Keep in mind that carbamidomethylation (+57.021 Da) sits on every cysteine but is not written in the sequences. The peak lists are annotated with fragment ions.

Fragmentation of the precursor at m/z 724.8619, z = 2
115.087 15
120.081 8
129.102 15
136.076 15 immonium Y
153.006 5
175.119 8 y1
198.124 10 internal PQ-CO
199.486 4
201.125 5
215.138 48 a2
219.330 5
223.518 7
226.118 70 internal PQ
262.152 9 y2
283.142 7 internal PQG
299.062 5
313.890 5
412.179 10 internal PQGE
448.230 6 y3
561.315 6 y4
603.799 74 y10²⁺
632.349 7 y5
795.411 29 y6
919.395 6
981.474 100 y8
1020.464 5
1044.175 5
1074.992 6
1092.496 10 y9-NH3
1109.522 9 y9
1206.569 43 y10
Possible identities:
1) EIPQGEYALWSR (0.99)
Modified residues: none
Elemental formula: C66H97N17O20
Theoretical neutral mass: 1447.7096 Da
Intensity explained: 83%
Backbone bonds with an ion: 9 of 11
Protein match: Uncharacterized protein (NVIE_013680, A0A060HR02)
Residues: 29-40
Species: Nitrososphaera viennensis
Observed mass: 1447.709 Da
Residues whose order the peaks leave open: E1-I2, G5-E6

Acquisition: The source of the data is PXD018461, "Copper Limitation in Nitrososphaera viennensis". Taxonomy: Nitrososphaera viennensis EN76. Recorded for this sample: strain: EN76; material: cells; treatment: copper limitation (TETA chelator); time: 13 days; extract: TRIzol protein extract. Digest: trypsin. Spectra from Q Exactive Plus. Charge deconvolution was applied to those fragments whose charge was readable.